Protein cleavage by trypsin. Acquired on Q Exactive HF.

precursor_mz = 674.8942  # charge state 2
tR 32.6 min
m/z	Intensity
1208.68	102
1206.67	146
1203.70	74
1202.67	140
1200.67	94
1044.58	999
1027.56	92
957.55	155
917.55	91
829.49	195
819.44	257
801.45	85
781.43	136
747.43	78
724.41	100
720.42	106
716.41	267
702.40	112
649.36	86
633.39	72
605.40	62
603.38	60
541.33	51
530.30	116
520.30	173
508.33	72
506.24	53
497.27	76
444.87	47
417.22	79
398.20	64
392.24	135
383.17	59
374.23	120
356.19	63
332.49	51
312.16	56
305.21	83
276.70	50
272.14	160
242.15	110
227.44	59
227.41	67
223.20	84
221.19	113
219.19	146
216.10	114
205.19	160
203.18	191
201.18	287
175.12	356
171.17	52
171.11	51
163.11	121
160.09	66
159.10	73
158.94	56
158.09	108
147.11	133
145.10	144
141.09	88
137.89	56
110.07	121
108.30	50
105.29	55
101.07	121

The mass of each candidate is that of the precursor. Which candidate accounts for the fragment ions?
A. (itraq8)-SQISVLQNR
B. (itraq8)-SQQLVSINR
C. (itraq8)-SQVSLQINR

(itraq8)-SQISVLQNR (A). A count of matched b and y ions gives 10 for A, 5 for B and 6 for C.

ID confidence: firm
Ions assigned:
| m/z | ion |
|---|---|
| 175.12 | y1 |
| 716.41 | y6 |
| 829.49 | y7 |
| 520.30 | b2 |
| 272.14 | y2-NH3 |
| 957.55 | y8 |
| 392.24 | b1 |
| 101.07 | Q immonium |
| 530.30 | y4 |
| 702.40 | b4-H2O |
| 158.09 | y1-NH3 |
| 720.42 | b4 |
| 417.22 | y3 |
| 633.39 | b3 |
| 605.40 | a3 |